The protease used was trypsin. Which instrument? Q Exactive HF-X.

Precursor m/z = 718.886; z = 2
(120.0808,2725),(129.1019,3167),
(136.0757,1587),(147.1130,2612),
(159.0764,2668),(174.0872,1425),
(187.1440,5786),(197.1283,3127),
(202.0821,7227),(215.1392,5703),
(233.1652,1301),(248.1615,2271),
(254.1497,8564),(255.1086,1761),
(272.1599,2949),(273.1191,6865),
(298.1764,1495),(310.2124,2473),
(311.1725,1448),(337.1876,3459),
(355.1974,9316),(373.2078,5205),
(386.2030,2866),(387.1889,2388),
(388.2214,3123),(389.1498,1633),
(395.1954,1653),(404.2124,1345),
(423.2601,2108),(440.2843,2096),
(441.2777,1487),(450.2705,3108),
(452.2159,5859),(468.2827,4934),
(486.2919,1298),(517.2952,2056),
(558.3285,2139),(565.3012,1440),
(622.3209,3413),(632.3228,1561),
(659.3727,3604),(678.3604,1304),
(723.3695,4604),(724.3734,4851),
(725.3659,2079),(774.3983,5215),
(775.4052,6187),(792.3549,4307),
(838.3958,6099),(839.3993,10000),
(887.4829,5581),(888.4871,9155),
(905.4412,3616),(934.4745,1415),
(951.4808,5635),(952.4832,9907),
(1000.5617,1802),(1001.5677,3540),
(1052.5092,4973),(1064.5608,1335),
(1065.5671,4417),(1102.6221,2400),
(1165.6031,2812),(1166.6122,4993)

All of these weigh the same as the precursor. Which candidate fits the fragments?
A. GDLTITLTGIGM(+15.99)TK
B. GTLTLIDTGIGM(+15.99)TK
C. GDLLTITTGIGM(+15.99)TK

Option: B; peptide: GTLTLIDTGIGM(+15.99)TK.

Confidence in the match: very strong
Fragment annotation: 129.1019 = y1-H2O, 147.1130 = y1, 159.0764 = b2, 248.1615 = y2, 254.1497 = b3-H2O, 272.1599 = b3, 355.1974 = b4-H2O, 373.2078 = b4, 387.1889 = internal IDTG, 388.2214 = y4-CH4SO, 395.1954 = y3, 452.2159 = y4, 468.2827 = b5-H2O, 486.2919 = b5, 565.3012 = y5, 622.3209 = y6, 659.3727 = y7-CH4SO, 723.3695 = y7, 774.3983 = y8-CH4SO, 838.3958 = y8, 887.4829 = y9-CH4SO, 951.4808 = y9, 1000.5617 = y10-CH4SO, 1064.5608 = y10, 1165.6031 = y11